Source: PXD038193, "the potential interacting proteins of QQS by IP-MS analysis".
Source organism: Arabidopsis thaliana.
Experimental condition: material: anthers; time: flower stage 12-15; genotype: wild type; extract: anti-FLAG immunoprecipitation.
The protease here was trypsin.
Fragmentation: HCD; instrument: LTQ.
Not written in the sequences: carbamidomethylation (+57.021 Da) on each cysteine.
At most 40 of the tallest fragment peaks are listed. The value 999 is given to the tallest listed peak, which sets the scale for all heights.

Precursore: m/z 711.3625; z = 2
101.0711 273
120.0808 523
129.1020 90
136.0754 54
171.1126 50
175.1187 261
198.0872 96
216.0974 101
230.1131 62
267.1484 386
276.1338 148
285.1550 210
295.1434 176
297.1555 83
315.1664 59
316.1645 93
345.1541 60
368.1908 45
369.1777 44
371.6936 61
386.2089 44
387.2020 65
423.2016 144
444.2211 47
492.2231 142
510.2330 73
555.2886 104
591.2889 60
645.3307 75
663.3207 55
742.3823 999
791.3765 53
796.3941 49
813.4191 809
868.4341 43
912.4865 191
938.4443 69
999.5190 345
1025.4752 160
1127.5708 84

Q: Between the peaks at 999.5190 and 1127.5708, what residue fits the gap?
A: They sit 128.0518 apart, and that matches glutamine (Q) (residue mass 128.0586).

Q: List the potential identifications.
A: FFQSVAPGGLAGDR [0.99]

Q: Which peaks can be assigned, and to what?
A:
Q immonium 101.0711
F immonium 120.0808
int VA 171.1126
y1 175.1187
int QS-18 198.0872
int QS 216.0974
a2 267.1484
int FQ 276.1338
b2 295.1434
int QSV-18 297.1555
int QSV 315.1664
y8^2 371.6936
b3 423.2016
b4-18 492.2231
b4 510.2330
y12-18^2 555.2886
b5-18 591.2889
y7 645.3307
y8 742.3823
y9-17 796.3941
y9 813.4191
y10 912.4865
y11 999.5190
y12 1127.5708

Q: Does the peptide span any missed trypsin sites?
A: No missed sites.

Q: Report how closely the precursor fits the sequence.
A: Calc. m/z 711.3622, error +0.4 ppm.

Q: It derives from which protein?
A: Protein ROOT HAIR DEFECTIVE 3 (RHD3, P93042), residues 236 to 249; the same sequence is also encoded elsewhere (other genes: 2).

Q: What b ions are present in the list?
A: b2, b3 and b4.